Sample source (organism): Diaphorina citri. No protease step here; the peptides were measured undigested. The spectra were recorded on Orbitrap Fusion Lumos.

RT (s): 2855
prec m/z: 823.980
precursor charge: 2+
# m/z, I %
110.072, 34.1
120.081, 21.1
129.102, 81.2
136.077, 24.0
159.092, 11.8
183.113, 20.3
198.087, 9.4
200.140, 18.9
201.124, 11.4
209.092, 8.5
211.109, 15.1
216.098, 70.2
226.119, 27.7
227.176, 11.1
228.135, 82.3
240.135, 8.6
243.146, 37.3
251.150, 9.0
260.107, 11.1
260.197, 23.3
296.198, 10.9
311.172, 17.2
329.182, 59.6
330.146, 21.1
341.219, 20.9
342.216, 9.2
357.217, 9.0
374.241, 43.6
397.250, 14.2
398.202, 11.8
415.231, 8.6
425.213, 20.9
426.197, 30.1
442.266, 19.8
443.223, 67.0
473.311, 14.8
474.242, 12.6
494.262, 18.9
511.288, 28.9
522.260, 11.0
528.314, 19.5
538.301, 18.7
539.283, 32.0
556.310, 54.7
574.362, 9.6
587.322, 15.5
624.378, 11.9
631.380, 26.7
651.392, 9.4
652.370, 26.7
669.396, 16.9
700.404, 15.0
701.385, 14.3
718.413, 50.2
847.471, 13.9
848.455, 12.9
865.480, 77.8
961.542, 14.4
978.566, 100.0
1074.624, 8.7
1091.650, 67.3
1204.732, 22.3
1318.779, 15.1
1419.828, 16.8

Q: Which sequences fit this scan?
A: INTNLIIFSGTVNKL
Confidence: 99%

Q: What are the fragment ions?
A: 120.081 is imm(F), 183.113 is TV-H2O internal, 198.087 is NT-H2O internal, 200.140 is a2, 201.124 is TV internal, 211.109 is b2-NH3, 216.098 is NT internal, 227.176 is LI internal, 228.135 is b2, 243.146 is NK internal, 260.197 is y2, 311.172 is b3-H2O, 329.182 is b3, 341.219 is NLI internal, 342.216 is VNK internal, 357.217 is y3-NH3, 374.241 is y3, 415.231 is a4, 425.213 is b4-H2O, 426.197 is b4-NH3, 442.266 is TNLI internal, 443.223 is b4, 473.311 is y4, 528.314 is a5, 538.301 is b5-H2O, 539.283 is b5-NH3, 556.310 is b5, 574.362 is y5, 631.380 is y6, 651.392 is b6-H2O, 652.370 is b6-NH3, 669.396 is b6, 700.404 is y7-H2O, 701.385 is y7-NH3, 718.413 is y7, 847.471 is y8-H2O, 848.455 is y8-NH3, 865.480 is y8, 961.542 is y9-NH3, 978.566 is y9, 1074.624 is y10-NH3, 1091.650 is y10, 1204.732 is y11, 1318.779 is y12, 1419.828 is y13

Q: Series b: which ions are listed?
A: b2, b3, b4, b5 and b6.

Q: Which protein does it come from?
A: Uncharacterized protein LOC113471532 (LOC113471532, A0A3Q0JIL5), residues 112 to 126.

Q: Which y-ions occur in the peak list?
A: y2, y3, y4, y5, y6, y7, y8, y9, y10, y11, y12 and y13.